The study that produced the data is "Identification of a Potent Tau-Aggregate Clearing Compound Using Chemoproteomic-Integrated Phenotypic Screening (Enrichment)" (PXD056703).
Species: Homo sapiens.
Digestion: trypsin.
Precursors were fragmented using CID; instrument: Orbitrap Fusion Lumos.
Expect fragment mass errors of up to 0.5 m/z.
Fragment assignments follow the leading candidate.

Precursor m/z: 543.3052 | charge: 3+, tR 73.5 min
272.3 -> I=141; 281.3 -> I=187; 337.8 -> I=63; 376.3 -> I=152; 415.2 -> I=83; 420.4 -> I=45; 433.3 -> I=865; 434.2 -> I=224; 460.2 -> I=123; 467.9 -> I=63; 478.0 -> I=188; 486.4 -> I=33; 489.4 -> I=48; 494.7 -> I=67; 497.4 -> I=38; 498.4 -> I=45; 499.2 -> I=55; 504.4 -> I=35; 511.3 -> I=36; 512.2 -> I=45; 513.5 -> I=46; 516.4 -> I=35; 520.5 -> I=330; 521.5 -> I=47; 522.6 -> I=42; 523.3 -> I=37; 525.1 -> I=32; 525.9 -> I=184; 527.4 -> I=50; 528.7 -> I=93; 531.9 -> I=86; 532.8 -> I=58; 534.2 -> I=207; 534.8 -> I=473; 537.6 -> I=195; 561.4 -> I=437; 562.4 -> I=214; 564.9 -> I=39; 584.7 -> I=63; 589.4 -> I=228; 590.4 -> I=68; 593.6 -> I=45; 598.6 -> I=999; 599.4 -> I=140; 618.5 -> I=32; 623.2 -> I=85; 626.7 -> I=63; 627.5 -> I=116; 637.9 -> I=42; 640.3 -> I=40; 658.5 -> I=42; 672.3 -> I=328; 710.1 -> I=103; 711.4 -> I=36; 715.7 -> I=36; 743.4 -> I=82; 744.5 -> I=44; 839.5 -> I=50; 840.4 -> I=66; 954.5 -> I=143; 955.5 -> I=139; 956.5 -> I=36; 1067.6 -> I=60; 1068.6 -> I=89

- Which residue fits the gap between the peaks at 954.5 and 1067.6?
  Between the peaks lies a gap of 113.1, matching leucine or isoleucine (L/I), for which the residue mass is 113.1.

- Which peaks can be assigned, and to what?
  376.3 is y1 +K[TMT6plex]; 433.3 is y2 +G; 561.4 is y3 +Q; 281.3 is y3++; 511.3 is b4; 640.3 is b5 +E; 711.4 is b6 +A; 839.5 is b7 +Q; 420.4 is b7++; 954.5 is b8 +D; 478.0 is b8++; 1067.6 is b9 +L; 534.2 is b9++; 598.6 is b10++ +Q; 415.2 is y2-H2O; 589.4 is b10-H2O++; 537.6 is precursor-H2O+++; 434.2 is y2 M+1; 562.4 is y3 M+1

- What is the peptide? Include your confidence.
  IHFIEAQDLQGK[TMT6plex]
Chance of being right: 0.99
Runners-up: none close